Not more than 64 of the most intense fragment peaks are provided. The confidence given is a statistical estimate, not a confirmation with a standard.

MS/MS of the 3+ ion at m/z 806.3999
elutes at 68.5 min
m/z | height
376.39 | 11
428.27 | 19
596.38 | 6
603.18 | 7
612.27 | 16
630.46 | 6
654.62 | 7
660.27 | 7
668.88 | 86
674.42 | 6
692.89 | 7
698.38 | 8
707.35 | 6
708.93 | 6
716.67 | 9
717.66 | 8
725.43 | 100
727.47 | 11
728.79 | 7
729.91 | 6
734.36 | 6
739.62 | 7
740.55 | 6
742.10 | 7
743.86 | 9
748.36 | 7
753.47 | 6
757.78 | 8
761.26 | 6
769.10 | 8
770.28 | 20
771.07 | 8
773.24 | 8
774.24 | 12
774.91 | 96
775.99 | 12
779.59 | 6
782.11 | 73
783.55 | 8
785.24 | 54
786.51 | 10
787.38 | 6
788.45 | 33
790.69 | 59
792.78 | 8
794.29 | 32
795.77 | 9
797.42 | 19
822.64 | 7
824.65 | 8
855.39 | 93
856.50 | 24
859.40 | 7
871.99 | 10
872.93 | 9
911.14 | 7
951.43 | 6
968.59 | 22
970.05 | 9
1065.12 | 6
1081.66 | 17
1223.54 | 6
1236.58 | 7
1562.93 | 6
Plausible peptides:
  [TMT6plex]-NTNDANSC[Methylthio]QIIIPQNQVNR (highly likely)
Modifications: a TMT 6/10/11-plex tag on the N-terminus and methylthio (MMTS) blocking on C8
Formula: C95[13C]4H166N31[15N]O34S2
Theoretical neutral mass: 2416.1790 Da
Intensity explained: 45%
Bonds covered: 8 of 18
Precursor neutral mass: 2416.178 Da
Residues the ladder does not order: N1-D4, A5-N6, S7-Q9, P13-Q14, N15-V17, N18-R19
What each peak is:
b(2)-NH3 or y(7)(2+): 428.27
b(9)(2+) or y(5)-H2O: 612.27
y(5): 630.46
b(10)(2+): 668.88
b(4): 674.42
b(11)-H2O(2+): 716.67
b(11)(2+): 725.43
b(5)-H2O or y(12)-H2O(2+): 727.47
b(12)(2+): 782.11
y(7): 855.39
y(7)+i: 856.50
b(6): 859.40
y(8): 968.59
b(17)(2+): 1065.12
y(9): 1081.66
b(9): 1223.54
b(12): 1562.93

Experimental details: Material from Homo sapiens was analysed. The protease used was trypsin. Run on Orbitrap Fusion Lumos, fragmented with CID. Fragment tolerance: 0.5 m/z.